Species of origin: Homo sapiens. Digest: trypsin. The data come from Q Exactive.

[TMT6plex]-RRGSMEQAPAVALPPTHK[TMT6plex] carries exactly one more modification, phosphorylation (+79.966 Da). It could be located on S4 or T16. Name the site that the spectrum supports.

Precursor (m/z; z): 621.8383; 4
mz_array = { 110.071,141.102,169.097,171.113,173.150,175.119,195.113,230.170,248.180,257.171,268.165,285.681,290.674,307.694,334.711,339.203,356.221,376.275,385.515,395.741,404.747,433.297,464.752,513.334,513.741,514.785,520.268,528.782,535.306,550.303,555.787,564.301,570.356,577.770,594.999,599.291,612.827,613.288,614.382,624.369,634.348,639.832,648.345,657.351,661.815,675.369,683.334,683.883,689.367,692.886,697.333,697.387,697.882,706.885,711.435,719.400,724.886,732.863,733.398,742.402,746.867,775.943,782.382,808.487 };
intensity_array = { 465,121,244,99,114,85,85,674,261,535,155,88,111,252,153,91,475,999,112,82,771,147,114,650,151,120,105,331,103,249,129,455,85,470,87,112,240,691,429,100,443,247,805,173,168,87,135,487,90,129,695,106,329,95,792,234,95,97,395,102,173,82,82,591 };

The site is S4, that is, [TMT6plex]-RRGS[Phospho]MEQAPAVALPPTHK[TMT6plex]. The modification must be on S4, not on T16, to fit y_5(2+) at 404.747, b_10(2+) at 697.333 and y_4 at 711.435.

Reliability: 99%
Peak annotations: 376.28: y_1 +K[TMT6plex], 513.33: y_2 +H, 257.17: y_2(2+), 614.38: y_3 +T, 307.69: y_3(2+), 711.44: y_4 +P, 356.22: y_4(2+), 808.49: y_5 +P, 404.75: y_5(2+), 513.74: b_6(2+), 577.77: b_7(2+) +Q, 385.52: b_7(3+), 613.29: b_8(2+) +A, 661.82: b_9(2+) +P, 697.33: b_10(2+) +A, 746.87: b_11(2+) +V, 782.38: b_12(2+) +A, 395.74: y_5-H2O(2+), 334.71: b_4-H3PO4(2+), 464.75: b_6-H3PO4(2+), 528.78: b_7-H3PO4(2+), 564.30: b_8-H3PO4(2+), 612.83: b_9-H3PO4(2+), 648.35: b_10-H3PO4(2+), 697.88: b_11-H3PO4(2+), 733.40: b_12-H3PO4(2+), 141.10: int. AP-CO, 169.10: int. AP, 171.11: int. AV, 195.11: int. PP, 268.17: int. PAV, 339.20: int. APAV, 110.07: immonium H, 230.17: whole tag